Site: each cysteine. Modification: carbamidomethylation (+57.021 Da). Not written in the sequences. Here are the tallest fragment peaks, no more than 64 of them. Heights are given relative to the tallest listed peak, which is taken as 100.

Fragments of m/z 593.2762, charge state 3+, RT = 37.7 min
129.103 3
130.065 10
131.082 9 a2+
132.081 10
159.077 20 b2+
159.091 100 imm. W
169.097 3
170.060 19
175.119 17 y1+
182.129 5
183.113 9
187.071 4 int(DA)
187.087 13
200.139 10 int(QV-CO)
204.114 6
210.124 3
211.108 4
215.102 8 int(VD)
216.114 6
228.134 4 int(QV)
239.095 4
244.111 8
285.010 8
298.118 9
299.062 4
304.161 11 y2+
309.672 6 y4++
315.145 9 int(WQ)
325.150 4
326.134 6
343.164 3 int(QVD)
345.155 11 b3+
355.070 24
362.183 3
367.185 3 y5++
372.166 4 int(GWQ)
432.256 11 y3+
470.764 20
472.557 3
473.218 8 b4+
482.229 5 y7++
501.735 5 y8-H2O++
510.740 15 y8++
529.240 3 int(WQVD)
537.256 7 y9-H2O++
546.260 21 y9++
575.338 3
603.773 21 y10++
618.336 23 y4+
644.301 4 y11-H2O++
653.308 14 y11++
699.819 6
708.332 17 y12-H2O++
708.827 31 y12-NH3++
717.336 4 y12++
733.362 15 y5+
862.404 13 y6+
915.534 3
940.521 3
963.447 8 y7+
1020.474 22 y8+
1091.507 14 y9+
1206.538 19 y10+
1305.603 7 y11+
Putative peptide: TGWQVDAGTEDWKER - 99%
Mods: none
Formula: C77H112N22O27
Precursor error: +0.0 ppm
Matched intensity: 72%
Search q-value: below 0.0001
Species: Frankia alni
Observed mass: 1776.807 Da
Stretches of unproven order: T1-G2

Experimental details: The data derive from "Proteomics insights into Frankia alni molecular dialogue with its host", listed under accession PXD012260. Source organism: Frankia alni ACN14a. The protein sample was treated with trypsin for digestion. MS/MS acquired on Q Exactive.